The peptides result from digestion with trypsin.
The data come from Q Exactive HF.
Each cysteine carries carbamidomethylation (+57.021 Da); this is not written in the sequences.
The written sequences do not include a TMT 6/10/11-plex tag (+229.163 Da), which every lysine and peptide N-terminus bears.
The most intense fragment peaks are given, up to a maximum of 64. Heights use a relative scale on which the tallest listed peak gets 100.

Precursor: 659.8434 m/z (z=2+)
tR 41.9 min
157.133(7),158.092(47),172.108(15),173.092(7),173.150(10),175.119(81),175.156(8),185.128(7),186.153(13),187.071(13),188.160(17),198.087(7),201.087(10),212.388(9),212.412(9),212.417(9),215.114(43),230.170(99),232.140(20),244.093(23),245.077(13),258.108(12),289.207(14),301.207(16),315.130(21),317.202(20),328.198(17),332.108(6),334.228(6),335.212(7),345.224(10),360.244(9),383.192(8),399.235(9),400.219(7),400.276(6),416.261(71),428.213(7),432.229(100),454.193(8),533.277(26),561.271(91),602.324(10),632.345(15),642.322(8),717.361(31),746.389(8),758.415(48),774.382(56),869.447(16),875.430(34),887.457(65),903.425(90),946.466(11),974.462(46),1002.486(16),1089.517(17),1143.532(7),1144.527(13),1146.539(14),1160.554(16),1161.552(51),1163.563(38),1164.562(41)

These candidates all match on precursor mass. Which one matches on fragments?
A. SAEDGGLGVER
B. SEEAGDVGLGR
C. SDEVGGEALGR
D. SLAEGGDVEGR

The answer is C. Number of matched b and y ions: 3 for A, 6 for B, 15 for C and 4 for D.

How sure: 0.99
Matched peaks: internal AL-CO at 157.13 | y1-NH3 at 158.09 | internal EA-CO at 173.09 | y1 at 175.12 | internal AL at 185.13 | internal GE at 187.07 | internal EA at 201.09 | y2-NH3 at 215.11 | cleaved tag at 230.17 | y2 at 232.14 | internal GGE at 244.09 | internal DE at 245.08 | internal GEA at 258.11 | a1 at 289.21 | internal GGEA at 315.13 | b1 at 317.20 | y3-NH3 at 328.20 | y3 at 345.22 | y4-NH3 at 399.24 | y4 at 416.26 | b2 at 432.23 | a3 at 533.28 | b3 at 561.27 | y6 at 602.32 | b5 at 717.36 | a6 at 746.39 | y8 at 758.42 | b6 at 774.38 | y9-H2O at 869.45 | a7 at 875.43 | y9 at 887.46 | b7 at 903.43 | a8 at 946.47 | b8 at 974.46 | y10 at 1002.49